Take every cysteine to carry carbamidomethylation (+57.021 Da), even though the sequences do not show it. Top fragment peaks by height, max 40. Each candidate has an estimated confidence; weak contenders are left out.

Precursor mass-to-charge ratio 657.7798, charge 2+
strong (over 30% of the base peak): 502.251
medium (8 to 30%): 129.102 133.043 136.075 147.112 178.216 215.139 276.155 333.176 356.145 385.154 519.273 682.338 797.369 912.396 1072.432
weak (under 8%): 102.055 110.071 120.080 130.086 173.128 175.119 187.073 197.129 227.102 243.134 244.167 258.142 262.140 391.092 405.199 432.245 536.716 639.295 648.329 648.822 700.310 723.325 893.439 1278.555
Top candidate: ELCDDYSVADK (confidence 0.99)
Molecular formula: C54H83N13O23S | Calculated monoisotopic mass: 1313.5445 Da | Bonds covered: 9 of 10 | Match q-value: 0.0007 | Termini: one end was not made by the enzyme | Order not shown by the fragments: E1-L2
Peaks accounted for: 102.06 is a1; 129.10 is y1-H2O; 130.09 is y1-NH3; 133.04 is C(cam) immonium; 136.08 is Y immonium; 147.11 is y1; 187.07 is int. AD; 215.14 is a2; 243.13 is b2; 258.14 is int. SVA; 262.14 is y2; 333.18 is y3; 385.15 is b3-H2O; 391.09 is int. CDD; 432.25 is y4; 502.25 is y5-NH3; 519.27 is y5; 536.72 is y9^2; 682.34 is y6; 797.37 is y7; 912.40 is y8; 1072.43 is y9

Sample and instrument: Instrument: Orbitrap Fusion ETD, HCD. Sample: chemically synthesised peptides.